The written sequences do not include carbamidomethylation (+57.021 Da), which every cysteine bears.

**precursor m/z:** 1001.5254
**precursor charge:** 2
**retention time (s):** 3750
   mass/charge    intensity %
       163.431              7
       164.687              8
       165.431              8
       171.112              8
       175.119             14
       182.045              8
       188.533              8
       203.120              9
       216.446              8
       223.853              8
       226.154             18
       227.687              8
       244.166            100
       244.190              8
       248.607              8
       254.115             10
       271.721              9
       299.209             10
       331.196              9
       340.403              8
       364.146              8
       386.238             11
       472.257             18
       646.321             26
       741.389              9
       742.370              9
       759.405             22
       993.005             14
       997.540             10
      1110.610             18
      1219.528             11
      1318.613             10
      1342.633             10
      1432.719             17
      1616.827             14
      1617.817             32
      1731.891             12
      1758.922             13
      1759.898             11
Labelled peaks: 244.166 -> y2, 1432.719 -> y14, 1616.827 -> y16, 299.209 -> b3, 386.238 -> b4, 997.540 -> b11, 1110.610 -> b12, 1758.922 -> b18, 226.154 -> y2-H2O, 993.005 -> precursor-NH3^2+
Hits:
1) KVASPSPSGSVLFTDEGVPK - probable
Theoretical neutral mass: 2001.0419 Da | Precursor error: -2.8 ppm | Explained intensity: 41% | Backbone bonds with an ion: 6 of 19 | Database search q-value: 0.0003 | Protein match: Isoform 2 of NADH dehydrogenase [ubiquinone] flavoprotein 3, mitochondrial (NDUFV3, P56181-2) | Residues: 95-114 | Organism: Homo sapiens | Order not fixed by the main ion series: K1-A3, P5-S6, P7-V11, F13-V18, P19-K20

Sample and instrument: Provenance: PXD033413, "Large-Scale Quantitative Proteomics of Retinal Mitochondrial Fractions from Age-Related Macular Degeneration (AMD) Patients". Sample species: Homo sapiens. Recorded for this sample: material: retinal pigment epithelium, organelle-enriched fraction; clinical group: early AMD (Minnesota Grading System stage 2). Enzyme used for proteolysis: trypsin. The measurements were made on Orbitrap Fusion Lumos.